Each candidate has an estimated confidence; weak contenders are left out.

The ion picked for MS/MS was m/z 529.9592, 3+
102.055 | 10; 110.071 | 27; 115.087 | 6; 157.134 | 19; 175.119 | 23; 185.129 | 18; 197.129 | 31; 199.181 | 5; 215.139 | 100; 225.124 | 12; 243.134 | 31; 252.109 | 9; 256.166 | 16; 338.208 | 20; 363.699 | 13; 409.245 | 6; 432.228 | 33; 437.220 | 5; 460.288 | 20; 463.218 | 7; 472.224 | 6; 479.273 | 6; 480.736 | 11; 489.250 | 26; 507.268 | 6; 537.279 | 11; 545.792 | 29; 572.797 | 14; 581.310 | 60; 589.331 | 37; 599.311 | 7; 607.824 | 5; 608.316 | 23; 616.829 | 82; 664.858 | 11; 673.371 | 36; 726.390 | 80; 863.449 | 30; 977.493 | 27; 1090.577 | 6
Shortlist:
#1 ELLAALNHHETALR, 99%
Chemical formula: C69H114N22O21; Theoretical neutral mass: 1586.8529 Da; Mass error: +1.8 ppm; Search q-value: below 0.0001; Residues whose order the peaks leave open: E1-L2, T11-L13
Annotated peaks:
102.055 | 10 <a1>; 110.071 | 27 <Imm-H>; 115.087 | 6 <none>; 157.134 | 19 <internal LA-CO>; 175.119 | 23 <y1>; 185.129 | 18 <internal LA>; 197.129 | 31 <none>; 199.181 | 5 <none>; 215.139 | 100 <a2>; 225.124 | 12 <b2-H2O>; 243.134 | 31 <b2>; 252.109 | 9 <internal NH>; 256.166 | 16 <internal LAA>; 338.208 | 20 <b3-H2O>; 363.699 | 13 <y6++>; 409.245 | 6 <b4-H2O>; 432.228 | 33 <y7++>; 437.220 | 5 <none>; 460.288 | 20 <y4>; 463.218 | 7 <none>; 472.224 | 6 <none>; 479.273 | 6 <none>; 480.736 | 11 <y8-NH3++>; 489.250 | 26 <y8++>; 507.268 | 6 <none>; 537.279 | 11 <y9-NH3++>; 545.792 | 29 <y9++>; 572.797 | 14 <y10-NH3++>; 581.310 | 60 <y10++>; 589.331 | 37 <y5>; 599.311 | 7 <none>; 607.824 | 5 <y11-H2O++>; 608.316 | 23 <y11-NH3++>; 616.829 | 82 <y11++>; 664.858 | 11 <y12-NH3++>; 673.371 | 36 <y12++>; 726.390 | 80 <y6>; 863.449 | 30 <y7>; 977.493 | 27 <y8>; 1090.577 | 6 <y9>

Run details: The digestion used trypsin. Ions fragmented via HCD.